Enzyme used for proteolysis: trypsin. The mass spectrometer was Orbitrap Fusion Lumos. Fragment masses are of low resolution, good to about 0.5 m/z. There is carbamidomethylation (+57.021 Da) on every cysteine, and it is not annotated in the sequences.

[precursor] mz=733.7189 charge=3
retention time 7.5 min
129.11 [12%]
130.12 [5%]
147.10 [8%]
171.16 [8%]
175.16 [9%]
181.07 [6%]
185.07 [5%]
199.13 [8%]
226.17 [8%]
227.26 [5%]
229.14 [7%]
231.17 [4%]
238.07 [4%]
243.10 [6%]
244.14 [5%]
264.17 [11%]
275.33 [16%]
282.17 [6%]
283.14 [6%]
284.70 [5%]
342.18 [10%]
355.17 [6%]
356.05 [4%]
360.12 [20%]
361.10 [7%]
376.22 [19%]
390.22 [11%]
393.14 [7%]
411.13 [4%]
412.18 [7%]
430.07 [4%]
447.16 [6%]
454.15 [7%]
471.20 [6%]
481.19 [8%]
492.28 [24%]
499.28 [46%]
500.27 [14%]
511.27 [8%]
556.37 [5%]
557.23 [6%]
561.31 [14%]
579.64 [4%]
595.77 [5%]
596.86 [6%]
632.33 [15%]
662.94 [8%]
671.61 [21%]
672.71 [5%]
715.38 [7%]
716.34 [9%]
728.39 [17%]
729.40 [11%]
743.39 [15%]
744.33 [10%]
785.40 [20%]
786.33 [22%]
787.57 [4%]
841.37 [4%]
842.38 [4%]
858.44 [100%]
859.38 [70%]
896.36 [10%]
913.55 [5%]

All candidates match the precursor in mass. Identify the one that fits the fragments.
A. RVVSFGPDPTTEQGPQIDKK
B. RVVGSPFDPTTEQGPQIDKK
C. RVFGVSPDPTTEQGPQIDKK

RVVGSPFDPTTEQGPQIDKK, choice B. Ion matches (b and y): 13 for A, 15 for B and 12 for C.

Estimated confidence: 0.99
Ions assigned:
a1 or y1-H2O 129.11
y1 147.10
y2 275.33
b3 355.17
y3 390.22
b4 412.18
b5-H2O 481.19
b5 499.28
b5 iso1 500.27
y12^2 671.61
a7 715.38
y6 728.39
y6 iso1 729.40
b7 743.39
y7 785.40
b8-NH3 841.37
b8 858.44
b8 iso1 859.38
y8 913.55